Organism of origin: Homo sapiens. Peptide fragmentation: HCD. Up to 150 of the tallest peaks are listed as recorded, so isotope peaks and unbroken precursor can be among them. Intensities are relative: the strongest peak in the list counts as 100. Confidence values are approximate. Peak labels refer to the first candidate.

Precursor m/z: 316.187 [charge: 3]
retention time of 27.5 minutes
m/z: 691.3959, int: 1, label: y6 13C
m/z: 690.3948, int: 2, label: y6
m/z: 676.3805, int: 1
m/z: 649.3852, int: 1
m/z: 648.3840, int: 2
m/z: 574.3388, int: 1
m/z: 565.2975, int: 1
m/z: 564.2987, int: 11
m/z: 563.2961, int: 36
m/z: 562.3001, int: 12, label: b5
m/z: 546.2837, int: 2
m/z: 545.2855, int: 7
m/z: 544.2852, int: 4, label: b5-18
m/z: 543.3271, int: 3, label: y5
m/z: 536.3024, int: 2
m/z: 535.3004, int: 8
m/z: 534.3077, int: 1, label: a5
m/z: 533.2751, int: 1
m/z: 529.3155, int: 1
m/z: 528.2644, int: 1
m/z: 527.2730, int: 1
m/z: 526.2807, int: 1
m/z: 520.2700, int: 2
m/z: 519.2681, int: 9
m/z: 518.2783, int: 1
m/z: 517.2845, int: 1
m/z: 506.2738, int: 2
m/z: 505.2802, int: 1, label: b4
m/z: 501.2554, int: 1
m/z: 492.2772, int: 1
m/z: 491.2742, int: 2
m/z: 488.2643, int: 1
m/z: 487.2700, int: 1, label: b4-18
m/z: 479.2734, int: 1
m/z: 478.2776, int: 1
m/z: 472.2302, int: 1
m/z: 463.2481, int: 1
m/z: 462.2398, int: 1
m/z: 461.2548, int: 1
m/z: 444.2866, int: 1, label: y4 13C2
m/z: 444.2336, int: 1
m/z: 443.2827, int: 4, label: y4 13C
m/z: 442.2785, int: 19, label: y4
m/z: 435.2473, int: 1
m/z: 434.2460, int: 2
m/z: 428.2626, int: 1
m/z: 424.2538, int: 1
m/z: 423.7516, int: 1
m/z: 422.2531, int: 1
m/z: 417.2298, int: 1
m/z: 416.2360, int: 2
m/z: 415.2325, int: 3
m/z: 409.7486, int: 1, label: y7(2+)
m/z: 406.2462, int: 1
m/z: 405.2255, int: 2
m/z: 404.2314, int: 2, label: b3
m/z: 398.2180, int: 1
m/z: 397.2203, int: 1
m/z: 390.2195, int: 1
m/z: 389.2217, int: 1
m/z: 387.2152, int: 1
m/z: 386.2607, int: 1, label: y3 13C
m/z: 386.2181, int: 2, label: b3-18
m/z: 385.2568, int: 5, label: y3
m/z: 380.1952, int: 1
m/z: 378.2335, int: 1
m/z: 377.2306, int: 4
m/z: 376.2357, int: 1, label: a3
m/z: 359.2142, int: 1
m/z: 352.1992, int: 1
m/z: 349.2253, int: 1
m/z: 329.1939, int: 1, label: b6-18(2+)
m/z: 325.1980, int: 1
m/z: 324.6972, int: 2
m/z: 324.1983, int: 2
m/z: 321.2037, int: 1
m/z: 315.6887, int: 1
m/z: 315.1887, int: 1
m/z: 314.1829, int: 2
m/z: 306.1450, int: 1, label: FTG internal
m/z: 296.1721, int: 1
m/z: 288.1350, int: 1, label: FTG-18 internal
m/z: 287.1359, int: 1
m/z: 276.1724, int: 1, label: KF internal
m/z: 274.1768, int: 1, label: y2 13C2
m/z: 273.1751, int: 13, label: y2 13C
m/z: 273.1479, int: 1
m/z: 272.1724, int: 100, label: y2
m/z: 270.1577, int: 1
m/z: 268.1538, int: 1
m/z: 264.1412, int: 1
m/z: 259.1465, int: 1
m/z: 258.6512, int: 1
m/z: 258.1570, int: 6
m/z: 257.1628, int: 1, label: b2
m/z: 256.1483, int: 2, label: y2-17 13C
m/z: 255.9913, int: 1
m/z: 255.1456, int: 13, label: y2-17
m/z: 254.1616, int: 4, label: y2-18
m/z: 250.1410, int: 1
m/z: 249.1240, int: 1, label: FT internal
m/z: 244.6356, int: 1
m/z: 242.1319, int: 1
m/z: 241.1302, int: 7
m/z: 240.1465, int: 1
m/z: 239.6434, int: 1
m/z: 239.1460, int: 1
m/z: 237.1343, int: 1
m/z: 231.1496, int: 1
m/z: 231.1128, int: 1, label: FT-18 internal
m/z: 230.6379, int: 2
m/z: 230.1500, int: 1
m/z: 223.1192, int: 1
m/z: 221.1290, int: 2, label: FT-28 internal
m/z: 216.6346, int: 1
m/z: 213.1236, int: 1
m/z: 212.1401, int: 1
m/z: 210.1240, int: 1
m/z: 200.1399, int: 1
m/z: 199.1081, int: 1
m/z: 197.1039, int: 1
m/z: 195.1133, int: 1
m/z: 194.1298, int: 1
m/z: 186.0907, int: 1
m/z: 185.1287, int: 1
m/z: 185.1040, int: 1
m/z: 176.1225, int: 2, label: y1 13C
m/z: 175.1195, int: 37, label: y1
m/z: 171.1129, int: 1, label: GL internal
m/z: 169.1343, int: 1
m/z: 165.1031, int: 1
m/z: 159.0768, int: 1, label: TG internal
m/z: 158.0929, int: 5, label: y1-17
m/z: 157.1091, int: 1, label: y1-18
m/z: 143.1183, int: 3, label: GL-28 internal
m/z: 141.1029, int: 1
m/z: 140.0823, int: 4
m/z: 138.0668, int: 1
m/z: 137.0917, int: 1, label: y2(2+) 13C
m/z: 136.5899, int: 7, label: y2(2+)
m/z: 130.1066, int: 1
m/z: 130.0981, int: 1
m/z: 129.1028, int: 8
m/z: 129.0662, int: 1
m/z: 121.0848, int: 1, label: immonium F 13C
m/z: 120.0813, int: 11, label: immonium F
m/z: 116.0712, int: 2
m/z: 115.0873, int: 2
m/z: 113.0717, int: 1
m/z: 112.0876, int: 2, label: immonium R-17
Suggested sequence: QKFTGLPR
Conf.: near certain
Alternative assignments: none found
Matched intensity: 58%; Cleavages seen: 7 of 7; Taxon: Homo sapiens; Stretches of unproven order: none